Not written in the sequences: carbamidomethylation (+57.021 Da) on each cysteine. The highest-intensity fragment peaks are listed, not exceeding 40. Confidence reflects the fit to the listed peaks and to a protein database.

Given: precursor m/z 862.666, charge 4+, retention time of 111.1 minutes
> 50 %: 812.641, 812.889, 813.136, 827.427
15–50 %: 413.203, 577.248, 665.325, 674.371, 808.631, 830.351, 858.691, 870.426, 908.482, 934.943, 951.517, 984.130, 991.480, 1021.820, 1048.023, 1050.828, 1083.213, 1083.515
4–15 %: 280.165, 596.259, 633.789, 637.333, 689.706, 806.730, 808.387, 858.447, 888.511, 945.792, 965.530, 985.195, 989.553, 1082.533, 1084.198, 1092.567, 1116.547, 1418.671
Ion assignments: 280.165: b3-18, 413.203: int. PSLD, 674.371: y5, 806.730: y20^3, 812.641: y28^4, 812.889: y28^4 13C, 813.136: y28^4 13C2, 870.426: y15^2, 888.511: y7, 934.943: y16^2, 945.792: y24^3, 984.130: y25^3, 989.553: y8, 991.480: y17^2, 1021.820: y26^3, 1048.023: y18^2, 1050.828: y27^3, 1116.547: y19^2
Top candidate: SLPSLDSSQDWHLLESSEENGFTTLSFHRK
Confidence in the match: fairly confident, 90%
Modifications: none
Molecular formula: C151H227N41O52
Explained intensity: 54%
Bonds covered: 14 of 29
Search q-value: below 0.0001
From protein: DOMON domain-containing protein (NEMVEDRAFT_v1g93717, A7RU62)
Neutral mass: 3446.635 Da
Order taken from the database: S1-L2, S7-D10, S16-F22, T24-L25, S26-K30

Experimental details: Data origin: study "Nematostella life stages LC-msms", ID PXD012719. The origin of the sample is Nematostella vectensis. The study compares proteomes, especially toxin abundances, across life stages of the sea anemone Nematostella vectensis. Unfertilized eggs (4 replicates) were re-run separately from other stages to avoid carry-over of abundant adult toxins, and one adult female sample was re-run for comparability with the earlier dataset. enzyme=trypsin. Instrument: Q Exactive; fragmentation: HCD.